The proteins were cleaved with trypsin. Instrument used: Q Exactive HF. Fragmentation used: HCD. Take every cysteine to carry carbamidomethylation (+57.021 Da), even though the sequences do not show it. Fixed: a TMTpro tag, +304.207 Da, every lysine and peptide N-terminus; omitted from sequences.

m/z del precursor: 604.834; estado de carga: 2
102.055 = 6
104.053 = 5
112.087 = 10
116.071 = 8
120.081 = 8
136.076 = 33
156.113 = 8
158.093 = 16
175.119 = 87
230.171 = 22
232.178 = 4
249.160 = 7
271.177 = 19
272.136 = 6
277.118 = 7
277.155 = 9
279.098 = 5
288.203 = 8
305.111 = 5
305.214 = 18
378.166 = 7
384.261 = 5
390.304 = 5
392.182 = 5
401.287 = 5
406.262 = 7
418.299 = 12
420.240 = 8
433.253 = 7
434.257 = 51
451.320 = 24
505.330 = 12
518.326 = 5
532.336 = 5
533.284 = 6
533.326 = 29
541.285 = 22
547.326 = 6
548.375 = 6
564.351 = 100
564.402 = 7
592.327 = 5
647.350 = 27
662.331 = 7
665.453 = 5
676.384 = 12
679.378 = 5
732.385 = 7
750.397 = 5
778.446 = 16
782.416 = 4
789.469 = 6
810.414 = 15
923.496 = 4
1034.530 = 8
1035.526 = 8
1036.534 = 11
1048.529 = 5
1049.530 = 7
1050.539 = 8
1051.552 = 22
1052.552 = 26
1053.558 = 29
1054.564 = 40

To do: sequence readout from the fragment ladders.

Converting the precursor at m/z 604.834 (2+) to neutral mass gives 1207.653 Da.

y series (read from the C-terminus; start 19.018, water plus a proton):
y1 175.119: +156.101 = R
y 533.284: +358.165 = a gap that this step does not resolve
y 662.331: +129.047 = E
From the last y ion to the intact peptide (MH+): 546.33 = tentatively E + L/I, after taking off the terminal +304.21, order unknown

Stepping through the b ions from the N-terminus, beginning from a proton (1.007):
b1 418.299: +417.292 = L/I with the terminal +304.21
b3 676.384: +258.085 = maybe E + E
b4 789.469: +113.085 = L/I
Spacing between the final b ion and MH+ minus water: 401.18 = a gap that this step does not resolve

b 418.299 plus y 662.331 differs from the neutral mass plus two protons by 129.04 = E
b 789.469 plus y 175.119 differs from the neutral mass plus two protons by 245.08 = tentatively M + N, order unknown

Combined: LEEL[245.08 Da]R. These steps give only the mass of each gap. Any L could be I.

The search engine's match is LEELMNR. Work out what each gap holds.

Gap 245.08 -> MN (245.083)
Calculated mass 1207.656 Da; observed 1207.653 Da.

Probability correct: 0.85
Labelled peaks: imm E (102.055), imm M (104.053), imm R-NH3 (112.087), y1-NH3+ (158.093), y1+ (175.119), y2-NH3+ (272.136), whole tag (305.214), a1+ (390.304), b1+ (418.299), y4+ (533.284), y5+ (662.331), b3+ (676.384), b4+ (789.469)